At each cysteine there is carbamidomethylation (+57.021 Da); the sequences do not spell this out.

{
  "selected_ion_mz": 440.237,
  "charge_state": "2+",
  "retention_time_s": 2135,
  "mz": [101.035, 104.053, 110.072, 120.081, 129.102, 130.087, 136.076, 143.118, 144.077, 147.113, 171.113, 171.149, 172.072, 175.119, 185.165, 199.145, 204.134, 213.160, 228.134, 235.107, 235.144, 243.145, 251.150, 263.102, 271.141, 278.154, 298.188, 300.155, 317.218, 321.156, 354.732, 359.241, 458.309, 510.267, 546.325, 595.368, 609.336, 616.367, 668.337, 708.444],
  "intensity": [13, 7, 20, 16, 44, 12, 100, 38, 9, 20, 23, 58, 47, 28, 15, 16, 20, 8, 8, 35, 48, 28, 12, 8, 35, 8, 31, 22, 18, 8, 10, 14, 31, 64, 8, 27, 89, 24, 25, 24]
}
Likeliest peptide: [Carbamyl]-GAVVATYR
ID confidence: firm, 99%
Could also be: n/a
Modified residues: carbamylation on the N-terminus; Formula: C38H62N12O12; Explained intensity: 39%; Bonds covered: 5 of 7; Source protein: Deaminated glutathione amidase (NIT1, Q86X76); Organism: Homo sapiens; Measured neutral mass: 878.459 Da; Stretches of unproven order: A5-Y7
Ions assigned: 175.119 [y1], 510.267 [y4], 609.336 [y5], 101.035 [b1], 172.072 [b2], 271.141 [b3], 321.156 [y2-NH3], 144.077 [a2], 243.145 [a3], 136.076 [Y immonium]

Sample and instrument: The sample under study is from Homo sapiens. Conditions of this sample: material: liver tissue; method: LC-MS/MS, Q Exactive HF. Protease for the digest: trypsin. These are HCD spectra.